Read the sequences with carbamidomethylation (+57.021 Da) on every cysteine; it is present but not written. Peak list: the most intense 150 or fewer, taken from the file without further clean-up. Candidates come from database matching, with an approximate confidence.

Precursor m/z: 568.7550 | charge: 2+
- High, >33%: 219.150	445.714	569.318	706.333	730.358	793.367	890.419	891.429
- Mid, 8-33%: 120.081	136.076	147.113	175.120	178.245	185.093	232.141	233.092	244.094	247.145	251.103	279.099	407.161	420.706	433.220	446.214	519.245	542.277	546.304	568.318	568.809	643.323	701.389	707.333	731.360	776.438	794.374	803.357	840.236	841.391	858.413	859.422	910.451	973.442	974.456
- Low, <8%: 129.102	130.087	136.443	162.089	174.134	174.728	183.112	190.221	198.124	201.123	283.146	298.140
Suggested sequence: YDQSTFYGR (0.99)
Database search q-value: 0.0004
Organism: Caenorhabditis elegans
Measured neutral mass: 1135.495 Da
Residues the ladder does not order: F6-Y7
Ions assigned: imm(F) = 120.081 | imm(Y) = 136.076 | y(1) = 175.120 | y(2) = 232.141 | a(2) = 251.103 | b(2) = 279.099 | b(3) = 407.161 | y(7)-H2O²⁺ = 420.706 | y(4) = 542.277 | y(5) = 643.323 | y(6) = 730.358 | y(6) 13C = 731.360 | y(7)-NH3 = 841.391 | y(7) = 858.413 | y(7) 13C = 859.422 | y(8) = 973.442

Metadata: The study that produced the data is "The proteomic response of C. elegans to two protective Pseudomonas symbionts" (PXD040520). The sample was prepared from Caenorhabditis elegans. Enzymatic digestion was performed using trypsin. Fragmentation was carried out by HCD, with Orbitrap Fusion Lumos as the instrument.